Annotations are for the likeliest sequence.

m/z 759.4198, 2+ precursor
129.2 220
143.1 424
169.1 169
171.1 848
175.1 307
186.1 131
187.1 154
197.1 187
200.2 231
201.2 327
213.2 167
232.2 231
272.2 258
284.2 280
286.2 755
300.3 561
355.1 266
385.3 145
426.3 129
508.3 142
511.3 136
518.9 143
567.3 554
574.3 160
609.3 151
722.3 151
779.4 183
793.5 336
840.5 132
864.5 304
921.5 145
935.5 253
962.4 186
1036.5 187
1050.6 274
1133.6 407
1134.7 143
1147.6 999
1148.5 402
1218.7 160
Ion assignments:
a2: 143.1
b2: 171.1
y2-H2O: 200.2
b3: 286.2
y3: 355.1
b4: 385.3
y10 2+: 518.9
y11 2+: 567.3
y8: 840.5
y9-H2O: 921.5
y10: 1036.5
y11: 1133.6
y11 13C: 1134.7
Possible identities:
1. GLDVPPVLLSGDHAK (confidence 0.90)
Calculated mass: 1516.8249 Da; Mass error: +0.1 ppm; Matched intensity: 39%; Bonds covered: 6 of 14; Source protein: tRNA (guanine-N(1)-)-methyltransferase (trmD, A0QV40); Protein's organism: Mycolicibacterium smegmatis; Precursor neutral mass: 1516.825 Da

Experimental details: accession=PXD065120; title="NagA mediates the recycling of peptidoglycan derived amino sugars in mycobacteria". The sample was obtained from Mycolicibacterium smegmatis. Digestion: trypsin. Instrument | Orbitrap Fusion. Fragment masses are of low resolution, good to about 0.5 m/z.